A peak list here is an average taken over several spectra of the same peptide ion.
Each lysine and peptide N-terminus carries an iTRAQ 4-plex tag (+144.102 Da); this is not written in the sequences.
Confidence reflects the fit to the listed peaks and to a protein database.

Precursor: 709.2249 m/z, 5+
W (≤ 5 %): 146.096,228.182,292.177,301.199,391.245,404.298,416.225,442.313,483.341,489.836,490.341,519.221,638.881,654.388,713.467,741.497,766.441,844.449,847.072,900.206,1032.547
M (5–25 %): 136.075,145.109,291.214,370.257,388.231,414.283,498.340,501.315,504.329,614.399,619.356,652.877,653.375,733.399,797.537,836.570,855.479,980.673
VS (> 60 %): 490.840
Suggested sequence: FVIDNLADKPNGNYVILKDPLKPLLR - strong, 90%
Formula: C154[13C]12H273N39[15N]4O41 | Monoisotopic mass: 3541.0883 Da | Intensity explained: 79% | Backbone bonds with an ion: 12 of 25
Explained peaks:
490.840,y7++
619.356,b4
498.340,y4
980.673,y7
733.399,b5
370.257,internal KP
145.109,whole tag
797.537,y11++
614.399,internal ILKD
136.075,immonium Y
388.231,internal DK
501.315,internal LKD
653.375,b9++ 13C
652.877,b9++
504.329,b3
483.341,internal PLK
442.313,y6++
391.245,b2
292.177,b1
847.072,y12++
1032.547,b8

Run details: The analysed material came from Plasmodium falciparum. Spectra were acquired by HCD fragmentation.